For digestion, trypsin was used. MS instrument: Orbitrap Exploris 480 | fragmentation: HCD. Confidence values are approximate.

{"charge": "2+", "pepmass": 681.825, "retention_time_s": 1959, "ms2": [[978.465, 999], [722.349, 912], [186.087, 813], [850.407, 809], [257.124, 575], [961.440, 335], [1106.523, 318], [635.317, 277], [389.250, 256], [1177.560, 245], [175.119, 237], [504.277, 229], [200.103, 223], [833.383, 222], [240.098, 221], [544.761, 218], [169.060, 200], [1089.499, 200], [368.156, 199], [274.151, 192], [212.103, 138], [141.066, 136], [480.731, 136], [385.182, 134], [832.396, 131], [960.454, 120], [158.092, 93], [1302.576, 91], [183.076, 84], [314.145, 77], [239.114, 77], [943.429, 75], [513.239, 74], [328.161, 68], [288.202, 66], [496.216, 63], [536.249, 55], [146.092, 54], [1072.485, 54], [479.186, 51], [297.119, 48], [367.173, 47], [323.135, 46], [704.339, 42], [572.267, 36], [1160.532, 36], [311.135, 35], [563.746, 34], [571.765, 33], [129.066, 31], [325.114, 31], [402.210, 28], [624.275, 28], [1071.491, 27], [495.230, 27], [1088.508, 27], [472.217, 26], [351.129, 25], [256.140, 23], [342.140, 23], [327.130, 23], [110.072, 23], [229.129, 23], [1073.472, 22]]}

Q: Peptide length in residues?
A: Number of residues: 12.

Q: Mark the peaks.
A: 158.092 -> a2 | 169.060 -> b2-NH3 | 175.119 -> y1 | 186.087 -> b2 | 200.103 -> int(AQ) | 229.129 -> a3 | 239.114 -> b3-H2O | 240.098 -> b3-NH3 | 257.124 -> b3 | 288.202 -> y2 | 314.145 -> int(NAQ) | 328.161 -> int(AQQ) | 367.173 -> b4-H2O | 368.156 -> b4-NH3 | 385.182 -> b4 | 389.250 -> y3 | 472.217 -> int(QQQS) | 480.731 -> y8-H2O²⁺ | 495.230 -> b5-H2O | 496.216 -> b5-NH3 | 504.277 -> y4 | 513.239 -> b5 | 544.761 -> y9-H2O²⁺ | 624.275 -> b6-NH3 | 635.317 -> y5 | 704.339 -> y6-H2O | 722.349 -> y6 | 832.396 -> y7-H2O | 833.383 -> y7-NH3 | 850.407 -> y7 | 960.454 -> y8-H2O | 961.440 -> y8-NH3 | 978.465 -> y8 | 1088.508 -> y9-H2O | 1089.499 -> y9-NH3 | 1106.523 -> y9 | 1160.532 -> y10-NH3 | 1177.560 -> y10

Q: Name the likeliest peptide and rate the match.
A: ANAQQQSMDTIR
Match probability: 0.99
Not ruled out: none in contention

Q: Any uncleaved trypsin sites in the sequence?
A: The peptide contains none.